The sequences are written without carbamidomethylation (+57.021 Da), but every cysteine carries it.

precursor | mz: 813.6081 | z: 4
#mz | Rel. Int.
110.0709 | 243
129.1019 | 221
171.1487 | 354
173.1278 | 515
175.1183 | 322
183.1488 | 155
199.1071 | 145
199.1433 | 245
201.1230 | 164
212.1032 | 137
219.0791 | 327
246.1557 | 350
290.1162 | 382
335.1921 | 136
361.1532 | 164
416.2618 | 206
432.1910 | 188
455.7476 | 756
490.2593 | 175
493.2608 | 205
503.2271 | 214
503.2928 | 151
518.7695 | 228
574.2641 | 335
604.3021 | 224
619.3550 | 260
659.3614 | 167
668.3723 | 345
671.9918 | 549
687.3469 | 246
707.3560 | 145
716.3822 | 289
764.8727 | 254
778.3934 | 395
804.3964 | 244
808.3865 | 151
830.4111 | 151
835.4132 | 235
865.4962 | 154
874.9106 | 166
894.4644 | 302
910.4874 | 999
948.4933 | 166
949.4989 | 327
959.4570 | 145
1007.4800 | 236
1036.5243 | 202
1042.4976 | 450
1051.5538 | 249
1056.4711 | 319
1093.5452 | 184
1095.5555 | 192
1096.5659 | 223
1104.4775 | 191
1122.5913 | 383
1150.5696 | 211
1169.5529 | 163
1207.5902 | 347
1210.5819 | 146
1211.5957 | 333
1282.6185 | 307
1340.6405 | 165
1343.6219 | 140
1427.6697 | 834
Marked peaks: 175.1183 (y1 +R), 246.1557 (y2 +A), 416.2618 (y4 +AV), 659.3614 (y6 +GW), 716.3822 (y7 +G), 910.4874 (y9 +PP), 455.7476 (y9++), 1056.4711 (y26++), 219.0791 (b2 +M(ox)A), 290.1162 (b3 +A), 361.1532 (b4 +A), 432.1910 (b5 +A), 503.2271 (b6 +A), 574.2641 (b7 +A), 687.3469 (b8 +L), 959.4570 (b12), 490.2593 (y10-H3PO4++), 1036.5243 (y11-H3PO4), 518.7695 (y11-H3PO4++), 1093.5452 (y12-H3PO4), 1150.5696 (y13-H3PO4), 1207.5902 (y14-H3PO4), 604.3021 (y14-H3PO4++), 874.9106 (y23-H3PO4++), 1007.4800 (y26-H3PO4++), 1042.4976 (b13-H3PO4), 173.1278 (internal LS-CO), 201.1230 (internal LS), 212.1032 (internal PGG)
Candidate: M(ox)AAAAAALSGAGT(ph)PPAGGGAGGGGAGGGGS(ph)PPGGWAVAR
How sure: 70%
Also possible: M(ox)AAAAAALS(ph)GAGTPPAGGGAGGGGAGGGGS(ph)PPGGWAVAR (prob. 25%)
Too few site-determining ions to place the modification firmly.
From protein: Forkhead box protein K2 (FOXK2, Q01167); Location: 1-39

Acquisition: Material from Homo sapiens was analysed. Experimental condition: material: immunoprecipitated FOXK2 protein; extract: FOXK2 immunoprecipitation, S-Trap digest. Digestion protease: trypsin. MS2 spectra: HCD, acquired on Orbitrap Fusion Lumos.